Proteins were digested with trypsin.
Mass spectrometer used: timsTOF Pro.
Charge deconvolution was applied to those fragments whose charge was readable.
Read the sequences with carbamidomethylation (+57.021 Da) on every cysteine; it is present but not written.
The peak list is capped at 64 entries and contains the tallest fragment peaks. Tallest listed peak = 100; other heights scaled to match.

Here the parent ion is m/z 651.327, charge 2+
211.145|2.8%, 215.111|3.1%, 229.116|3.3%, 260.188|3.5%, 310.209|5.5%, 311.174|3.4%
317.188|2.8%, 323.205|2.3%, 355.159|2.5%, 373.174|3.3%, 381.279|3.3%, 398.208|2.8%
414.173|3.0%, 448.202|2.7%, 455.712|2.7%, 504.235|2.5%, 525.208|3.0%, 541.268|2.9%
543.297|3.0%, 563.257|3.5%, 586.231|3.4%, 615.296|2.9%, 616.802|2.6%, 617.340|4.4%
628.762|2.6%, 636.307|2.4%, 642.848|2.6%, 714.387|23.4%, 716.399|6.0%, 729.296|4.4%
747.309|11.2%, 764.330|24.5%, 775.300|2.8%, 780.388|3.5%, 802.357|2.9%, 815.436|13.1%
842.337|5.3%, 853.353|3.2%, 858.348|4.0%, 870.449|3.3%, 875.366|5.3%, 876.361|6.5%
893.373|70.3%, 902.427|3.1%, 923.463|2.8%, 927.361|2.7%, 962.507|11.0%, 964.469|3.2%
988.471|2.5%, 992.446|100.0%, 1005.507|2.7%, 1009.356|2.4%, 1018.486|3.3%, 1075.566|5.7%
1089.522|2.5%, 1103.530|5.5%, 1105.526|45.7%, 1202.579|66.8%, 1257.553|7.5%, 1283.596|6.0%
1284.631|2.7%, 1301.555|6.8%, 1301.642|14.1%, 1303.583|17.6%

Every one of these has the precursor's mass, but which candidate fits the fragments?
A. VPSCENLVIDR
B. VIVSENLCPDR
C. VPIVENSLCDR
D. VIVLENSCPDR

(C)

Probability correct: 99%
Assignments: 563.257 = y4; 764.330 = y6; 893.373 = y7; 992.446 = y8; 1105.526 = y9; 1202.579 = y10; 310.209 = b3; 747.309 = y6-NH3; 875.366 = y7-H2O; 1301.642 = p; 211.145 = int PI; 229.116 = int VE